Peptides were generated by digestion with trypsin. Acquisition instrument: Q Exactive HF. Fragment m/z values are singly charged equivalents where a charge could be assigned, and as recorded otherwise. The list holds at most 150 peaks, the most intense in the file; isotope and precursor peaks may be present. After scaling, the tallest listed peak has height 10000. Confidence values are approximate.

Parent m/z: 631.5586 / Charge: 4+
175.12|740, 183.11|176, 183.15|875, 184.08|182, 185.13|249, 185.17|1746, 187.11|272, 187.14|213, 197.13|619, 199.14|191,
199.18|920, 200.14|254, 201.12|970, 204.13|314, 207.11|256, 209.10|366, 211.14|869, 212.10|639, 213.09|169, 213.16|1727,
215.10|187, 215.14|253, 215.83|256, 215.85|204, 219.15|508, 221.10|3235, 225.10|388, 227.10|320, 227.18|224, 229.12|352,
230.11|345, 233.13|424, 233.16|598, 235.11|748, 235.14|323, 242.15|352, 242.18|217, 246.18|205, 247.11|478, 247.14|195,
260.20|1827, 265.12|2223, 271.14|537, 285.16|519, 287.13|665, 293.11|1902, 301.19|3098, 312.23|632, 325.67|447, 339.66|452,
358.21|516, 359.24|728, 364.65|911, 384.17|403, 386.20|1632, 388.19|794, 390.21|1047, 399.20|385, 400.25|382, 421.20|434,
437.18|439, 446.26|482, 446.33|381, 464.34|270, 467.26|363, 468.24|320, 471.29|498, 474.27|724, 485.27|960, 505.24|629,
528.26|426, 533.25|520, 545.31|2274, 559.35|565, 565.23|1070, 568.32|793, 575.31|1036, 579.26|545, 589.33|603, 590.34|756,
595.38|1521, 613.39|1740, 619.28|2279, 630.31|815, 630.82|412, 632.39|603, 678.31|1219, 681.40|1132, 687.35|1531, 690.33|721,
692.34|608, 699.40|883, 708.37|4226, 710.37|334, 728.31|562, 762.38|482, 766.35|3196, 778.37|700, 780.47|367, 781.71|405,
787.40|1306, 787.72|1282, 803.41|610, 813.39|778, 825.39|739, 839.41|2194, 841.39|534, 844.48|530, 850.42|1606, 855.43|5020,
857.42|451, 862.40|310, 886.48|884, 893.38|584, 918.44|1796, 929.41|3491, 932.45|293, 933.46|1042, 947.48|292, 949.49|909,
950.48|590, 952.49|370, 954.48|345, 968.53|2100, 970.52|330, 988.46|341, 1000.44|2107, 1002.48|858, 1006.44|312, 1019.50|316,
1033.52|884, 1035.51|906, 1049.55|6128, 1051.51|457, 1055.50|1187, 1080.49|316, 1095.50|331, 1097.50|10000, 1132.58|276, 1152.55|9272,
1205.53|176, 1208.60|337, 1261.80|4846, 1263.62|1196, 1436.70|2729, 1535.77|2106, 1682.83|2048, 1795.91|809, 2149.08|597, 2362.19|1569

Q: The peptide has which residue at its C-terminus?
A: K, lysine.

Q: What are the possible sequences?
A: YPDSHQLFVGNLPHDIDEGELK (near certain, 99%)

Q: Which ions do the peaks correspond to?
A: a2+ (233.13), y2-H2O+ (242.18), y2+ (260.20), int(VGN) (271.14), int(GNL) (285.16), b6++ (364.65), b7++ (421.20), int(PDSH) (437.18), y4+ (446.26), y9++ (528.26), y5+ (575.31), y6+ (690.33), b6+ (728.31), y21+++ (787.40), y7+ (803.41), a7+ (813.39), b7+ (841.39), y8+ (918.44), b8+ (988.46), y9+ (1055.50), y10+ (1152.55), y13+ (1436.70), y14+ (1535.77), y15+ (1682.83), y16+ (1795.91)

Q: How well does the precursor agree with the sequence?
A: The calculated m/z equals 631.5592; accordingly, the error equals -1.0 ppm.